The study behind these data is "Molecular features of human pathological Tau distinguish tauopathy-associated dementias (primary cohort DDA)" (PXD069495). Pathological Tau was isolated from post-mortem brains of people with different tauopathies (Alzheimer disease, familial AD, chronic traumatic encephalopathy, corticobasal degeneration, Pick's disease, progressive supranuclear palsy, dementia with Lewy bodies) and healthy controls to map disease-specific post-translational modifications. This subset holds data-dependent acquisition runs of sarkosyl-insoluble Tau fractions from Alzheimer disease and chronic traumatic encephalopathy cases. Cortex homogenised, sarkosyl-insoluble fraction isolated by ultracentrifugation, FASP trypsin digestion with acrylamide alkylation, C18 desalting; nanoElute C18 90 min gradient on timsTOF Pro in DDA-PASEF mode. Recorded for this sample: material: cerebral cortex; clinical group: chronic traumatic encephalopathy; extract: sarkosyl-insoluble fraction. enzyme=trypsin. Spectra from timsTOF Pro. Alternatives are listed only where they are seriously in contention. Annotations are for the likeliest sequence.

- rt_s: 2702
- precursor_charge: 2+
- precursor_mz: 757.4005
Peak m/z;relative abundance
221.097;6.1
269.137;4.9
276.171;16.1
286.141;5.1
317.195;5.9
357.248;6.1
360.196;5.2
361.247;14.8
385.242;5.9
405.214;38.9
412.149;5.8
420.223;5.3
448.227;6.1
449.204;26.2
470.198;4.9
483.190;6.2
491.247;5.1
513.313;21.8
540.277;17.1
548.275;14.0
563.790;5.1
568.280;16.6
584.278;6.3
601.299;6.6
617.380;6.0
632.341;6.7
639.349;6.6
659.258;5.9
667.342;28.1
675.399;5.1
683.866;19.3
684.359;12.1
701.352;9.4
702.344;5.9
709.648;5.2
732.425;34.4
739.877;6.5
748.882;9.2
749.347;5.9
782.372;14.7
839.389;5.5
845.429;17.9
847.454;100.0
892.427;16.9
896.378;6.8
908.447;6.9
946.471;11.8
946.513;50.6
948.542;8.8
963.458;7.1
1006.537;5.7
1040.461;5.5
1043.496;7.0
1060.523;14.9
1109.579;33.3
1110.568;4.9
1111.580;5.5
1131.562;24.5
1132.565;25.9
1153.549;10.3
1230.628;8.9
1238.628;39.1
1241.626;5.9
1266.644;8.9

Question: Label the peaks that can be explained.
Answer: 361.247 is y3 +ITK | 675.399 is y6 +SNL | 732.425 is y7 +G | 847.454 is y8 +N[Deamidated] | 946.513 is y9 +V | 1109.579 is y10 +Y | 1238.628 is y11 +E | 683.866 is y12(2+) +K | 276.171 is b2 +FK | 405.214 is b3 +E | 568.280 is b4 +Y | 667.342 is b5 +V | 782.372 is b6 +N[Deamidated] | 839.389 is b7 +G | 1040.461 is b9 +SN | 1153.549 is b10 +L | 1266.644 is b11 +I | 684.359 is b12(2+) +T | 639.349 is a5 | 748.882 is p-17(2+)

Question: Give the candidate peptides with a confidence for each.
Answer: FKEYVN[Deamidated]GSNLITK, probability 0.99

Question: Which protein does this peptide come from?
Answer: SLIT-ROBO Rho GTPase-activating protein 3 (SRGAP3, O43295), residues 443 to 455.

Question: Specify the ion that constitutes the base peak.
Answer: Assignment for m/z 847.454: y8, i.e. the last 8 residues (NGSNLITK), charge 1+.

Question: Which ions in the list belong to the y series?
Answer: y3, y6, y7, y8, y9, y10, y11 and y12.

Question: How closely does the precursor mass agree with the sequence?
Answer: Theoretical m/z 757.3985; mass error +2.7 ppm.